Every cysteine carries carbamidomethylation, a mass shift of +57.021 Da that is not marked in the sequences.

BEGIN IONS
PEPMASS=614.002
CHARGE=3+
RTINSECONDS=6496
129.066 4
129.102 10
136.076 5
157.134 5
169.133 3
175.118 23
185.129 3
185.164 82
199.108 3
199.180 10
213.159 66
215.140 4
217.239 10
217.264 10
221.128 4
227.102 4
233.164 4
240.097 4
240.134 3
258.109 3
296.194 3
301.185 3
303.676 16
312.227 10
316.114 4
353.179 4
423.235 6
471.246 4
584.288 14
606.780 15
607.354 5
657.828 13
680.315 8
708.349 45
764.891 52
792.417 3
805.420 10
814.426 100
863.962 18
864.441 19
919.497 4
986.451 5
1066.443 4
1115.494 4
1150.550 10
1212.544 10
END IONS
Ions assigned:
175.118 y1
423.235 y3
607.354 y5
919.497 y8
584.288 y10++
657.828 y11++
708.349 y12++
764.891 y13++
814.426 y14++
863.962 y15++
213.159 b2
312.227 b3
1150.550 y10-NH3
805.420 y14-H2O++
185.164 a2
157.134 internal LA-CO
185.129 internal LA
215.140 internal LT
Peptide call: IVVLTFPESPQLAFTR + a sodium ion in place of a proton (+21.982 Da) (site open)
Match probability: 90%
Alternatives: none close
Source protein: Riboflavin biosynthesis protein (IGS65_002560, A0AAX1K3T6)
Protein's organism: Streptococcus mutans
Precursor neutral mass: 1838.984 Da

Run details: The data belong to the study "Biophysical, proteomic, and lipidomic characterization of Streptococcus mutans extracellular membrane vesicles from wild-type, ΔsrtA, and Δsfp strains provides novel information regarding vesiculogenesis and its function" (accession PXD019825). Taxon: Streptococcus mutans serotype C. Recorded for this sample: material: cytoplasmic membrane; medium: Terleckyj defined medium; genotype: wild type. Protease used: trypsin. Mass spectrometer: Q Exactive HF.